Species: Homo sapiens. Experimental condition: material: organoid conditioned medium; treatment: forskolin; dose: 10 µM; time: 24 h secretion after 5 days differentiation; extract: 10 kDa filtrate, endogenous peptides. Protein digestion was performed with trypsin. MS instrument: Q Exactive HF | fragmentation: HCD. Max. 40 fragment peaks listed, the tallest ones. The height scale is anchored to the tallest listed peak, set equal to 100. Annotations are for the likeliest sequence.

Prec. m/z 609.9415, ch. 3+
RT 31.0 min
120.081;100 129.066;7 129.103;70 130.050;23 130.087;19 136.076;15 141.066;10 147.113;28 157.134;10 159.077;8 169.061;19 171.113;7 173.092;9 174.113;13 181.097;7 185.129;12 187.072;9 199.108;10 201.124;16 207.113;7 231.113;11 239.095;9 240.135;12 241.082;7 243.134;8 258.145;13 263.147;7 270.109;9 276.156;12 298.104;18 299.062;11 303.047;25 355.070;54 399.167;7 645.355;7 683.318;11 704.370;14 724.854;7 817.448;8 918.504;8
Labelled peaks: 147.113 (y1 +K) | 276.156 (y2 +E) | 683.318 (y12²⁺) | 187.072 (b2 +EG) | 129.103 (y1-H2O) | 130.087 (y1-NH3) | 258.145 (y2-H2O) | 169.061 (b2-H2O) | 298.104 (b3-H2O) | 159.077 (a2) | 120.081 (F immonium)
Ranked matches:
- EGEFSEAREDM(ox)AALEK | 0.90
Modified residues: oxidation on M11 | Theoretical neutral mass: 1826.7993 Da | Error: +1.9 ppm | Share of listed intensity explained: 47% | Cleavages seen: 4 of 15 | Measured neutral mass: 1826.803 Da | Cleavage: one end was not made by the enzyme